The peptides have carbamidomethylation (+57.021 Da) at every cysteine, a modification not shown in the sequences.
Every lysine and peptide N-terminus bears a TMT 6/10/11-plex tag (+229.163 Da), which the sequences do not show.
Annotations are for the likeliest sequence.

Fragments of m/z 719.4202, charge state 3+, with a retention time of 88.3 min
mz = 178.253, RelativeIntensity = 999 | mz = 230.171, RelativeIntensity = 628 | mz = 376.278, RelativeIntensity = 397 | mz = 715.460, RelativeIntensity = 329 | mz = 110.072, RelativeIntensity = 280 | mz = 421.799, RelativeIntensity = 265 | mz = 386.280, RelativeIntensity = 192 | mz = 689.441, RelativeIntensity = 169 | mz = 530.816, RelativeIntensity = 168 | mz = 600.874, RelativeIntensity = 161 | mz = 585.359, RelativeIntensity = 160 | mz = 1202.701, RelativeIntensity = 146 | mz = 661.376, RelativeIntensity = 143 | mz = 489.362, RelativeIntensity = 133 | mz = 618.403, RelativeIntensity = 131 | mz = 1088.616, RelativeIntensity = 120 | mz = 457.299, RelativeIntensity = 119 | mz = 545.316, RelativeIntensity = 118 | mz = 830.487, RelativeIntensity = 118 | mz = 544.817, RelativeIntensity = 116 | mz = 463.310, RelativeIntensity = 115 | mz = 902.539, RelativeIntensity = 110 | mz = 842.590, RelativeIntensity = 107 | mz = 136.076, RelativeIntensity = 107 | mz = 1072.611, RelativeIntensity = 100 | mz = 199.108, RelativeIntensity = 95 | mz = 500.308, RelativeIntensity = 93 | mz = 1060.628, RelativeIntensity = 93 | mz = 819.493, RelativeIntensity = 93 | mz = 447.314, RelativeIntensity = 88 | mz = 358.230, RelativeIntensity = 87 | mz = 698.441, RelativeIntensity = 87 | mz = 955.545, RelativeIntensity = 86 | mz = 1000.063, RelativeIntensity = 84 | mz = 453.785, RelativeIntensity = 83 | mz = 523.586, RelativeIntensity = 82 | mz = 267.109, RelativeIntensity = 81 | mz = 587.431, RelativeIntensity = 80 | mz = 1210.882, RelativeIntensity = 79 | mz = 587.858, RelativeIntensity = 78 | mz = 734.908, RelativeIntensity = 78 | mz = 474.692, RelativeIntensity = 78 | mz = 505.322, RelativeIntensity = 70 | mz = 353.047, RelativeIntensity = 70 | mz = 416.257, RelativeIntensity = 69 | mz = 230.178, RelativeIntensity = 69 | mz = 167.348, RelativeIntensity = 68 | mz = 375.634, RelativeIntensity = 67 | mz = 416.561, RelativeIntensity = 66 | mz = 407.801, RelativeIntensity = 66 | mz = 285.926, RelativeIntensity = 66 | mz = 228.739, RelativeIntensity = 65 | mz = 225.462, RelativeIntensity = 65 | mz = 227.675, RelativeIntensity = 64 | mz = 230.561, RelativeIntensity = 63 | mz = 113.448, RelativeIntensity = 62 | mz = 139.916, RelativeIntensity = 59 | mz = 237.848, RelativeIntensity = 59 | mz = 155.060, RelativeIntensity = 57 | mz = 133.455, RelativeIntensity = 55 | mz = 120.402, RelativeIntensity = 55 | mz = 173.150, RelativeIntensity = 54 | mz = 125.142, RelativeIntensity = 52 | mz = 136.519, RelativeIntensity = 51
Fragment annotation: imm. H at 110.072 | cleaved tag at 230.171 | y1 at 376.278 | b3(2+) at 416.257 | y2 at 447.314 | b5(2+) at 544.817 | b5(2+) 13C at 545.316 | b1 at 587.431 | b7-NH3(2+) at 661.376 | y4 at 689.441 | b4 at 902.539 | y6 at 955.545 | a5 at 1060.628 | b5 at 1088.616
Putative peptide: KDEAWLHELEAK, 99%
Mods: only the fixed ones
Elemental formula: C90[13C]12H161N20[15N]3O27
Theoretical neutral mass: 2155.2246 Da
Explained intensity: 30%
Bond coverage: 8 of 11
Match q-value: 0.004
Protein: Dihydroxy-acid dehydratase (ilvD, B8FU95)
Protein's organism: Desulfitobacterium hafniense

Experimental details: The material is from Desulfitobacterium hafniense DCB-2. Conditions of this sample: strain: DCB-2; material: cells; extract: OFF-Gel peptide fraction; fraction: 03. Proteins were cut into peptides with trypsin. Instrument: Orbitrap Fusion Lumos; fragmentation: HCD.